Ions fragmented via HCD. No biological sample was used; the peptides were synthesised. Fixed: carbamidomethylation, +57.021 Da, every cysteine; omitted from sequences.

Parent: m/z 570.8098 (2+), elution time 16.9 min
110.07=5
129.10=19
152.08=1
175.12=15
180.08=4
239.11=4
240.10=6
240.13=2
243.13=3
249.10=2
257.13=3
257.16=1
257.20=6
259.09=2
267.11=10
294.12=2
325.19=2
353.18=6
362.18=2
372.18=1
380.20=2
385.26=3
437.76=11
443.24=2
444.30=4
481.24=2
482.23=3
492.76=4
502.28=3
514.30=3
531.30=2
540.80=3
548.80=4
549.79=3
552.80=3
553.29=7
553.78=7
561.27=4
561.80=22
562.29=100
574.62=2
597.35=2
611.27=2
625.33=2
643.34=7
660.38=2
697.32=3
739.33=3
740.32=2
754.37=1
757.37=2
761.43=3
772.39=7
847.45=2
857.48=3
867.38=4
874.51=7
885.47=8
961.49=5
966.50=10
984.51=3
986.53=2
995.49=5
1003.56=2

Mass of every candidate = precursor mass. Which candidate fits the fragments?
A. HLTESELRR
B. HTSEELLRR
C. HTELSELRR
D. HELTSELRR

(D)

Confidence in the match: firm
Annotated peaks:
| m/z | ion |
|---|---|
| 175.12 | y1 |
| 444.30 | y3 |
| 660.38 | y5 |
| 761.43 | y6 |
| 874.51 | y7 |
| 437.76 | y7++ |
| 1003.56 | y8 |
| 502.28 | y8++ |
| 267.11 | b2 |
| 380.20 | b3 |
| 481.24 | b4 |
| 697.32 | b6 |
| 966.50 | b8 |
| 643.34 | y5-NH3 |
| 857.48 | y7-NH3 |
| 986.53 | y8-NH3 |
| 249.10 | b2-H2O |
| 362.18 | b3-H2O |
| 239.11 | a2 |
| 561.80 | prec-H2O++ |
| 562.29 | prec-NH3++ |
| 243.13 | internal-EL |
| 110.07 | immonium H |